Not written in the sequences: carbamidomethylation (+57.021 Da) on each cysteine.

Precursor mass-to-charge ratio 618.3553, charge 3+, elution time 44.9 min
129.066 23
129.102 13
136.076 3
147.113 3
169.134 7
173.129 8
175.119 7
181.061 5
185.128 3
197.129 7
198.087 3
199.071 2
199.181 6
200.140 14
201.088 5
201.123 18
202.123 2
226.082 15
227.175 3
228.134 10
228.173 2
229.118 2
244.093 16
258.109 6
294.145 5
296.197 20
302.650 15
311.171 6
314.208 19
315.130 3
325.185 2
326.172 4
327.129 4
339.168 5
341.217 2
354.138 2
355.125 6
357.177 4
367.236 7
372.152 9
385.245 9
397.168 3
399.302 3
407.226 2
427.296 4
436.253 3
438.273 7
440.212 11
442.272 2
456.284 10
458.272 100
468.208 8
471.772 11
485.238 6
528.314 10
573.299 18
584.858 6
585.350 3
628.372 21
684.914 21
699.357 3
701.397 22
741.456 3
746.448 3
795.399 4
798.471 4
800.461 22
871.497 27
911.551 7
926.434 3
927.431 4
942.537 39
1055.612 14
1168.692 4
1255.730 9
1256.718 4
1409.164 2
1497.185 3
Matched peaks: 129.066 = b2 | 169.134 = int. PV-28 | 173.129 = int. IS-28 | 175.119 = y1 | 185.128 = int. LA | 197.129 = int. PV | 199.181 = int. II-28 | 200.140 = int. NI-28 | 201.088 = int. AE | 201.123 = int. IS | 226.082 = int. EN-18 | 227.175 = int. II | 228.134 = int. NI | 228.173 = int. VK | 244.093 = int. EN | 258.109 = b3 | 296.197 = int. IIS-18 | 314.208 = int. IIS | 315.130 = int. AEN | 339.168 = int. ENI-18 | 341.217 = int. NII | 354.138 = b4-18 | 355.125 = b4-17 | 357.177 = int. ENI | 372.152 = b4 | 385.245 = int. SLLA | 436.253 = y8^2+ | 458.272 = y4 | 468.208 = b5-17 | 471.772 = y9^2+ | 485.238 = b5 | 528.314 = y10^2+ | 573.299 = y5 | 584.858 = y11^2+ | 628.372 = y12^2+ | 684.914 = y13^2+ | 701.397 = y6 | 741.456 = y14^2+ | 798.471 = y15^2+ | 800.461 = y7 | 871.497 = y8 | 942.537 = y9 | 1055.612 = y10 | 1255.730 = y12
Possible sequences:
1) GAENIISLLAAVKDPVSR [0.99]
Modified residues: none; Molecular formula: C81H141N23O26; Calculated monoisotopic mass: 1852.0418 Da; Error: +1.2 ppm; Intensity explained: 78%; Cleavages seen: 14 of 17; Protein: non-specific serine/threonine protein kinase (EmuJ_000457900, A0A068XY46); Residues: 88-105; Taxon: Echinococcus multilocularis; Stretches of unproven order: G1-A2, P15-S17

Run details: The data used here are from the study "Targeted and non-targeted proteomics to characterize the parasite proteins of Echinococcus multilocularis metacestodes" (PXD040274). Taxonomy: Echinococcus multilocularis. The sample: material: metacestode vesicle tissue; method: nanoLC C18, Q Exactive, data-dependent label-free. The protease used was trypsin. Fragmented using HCD.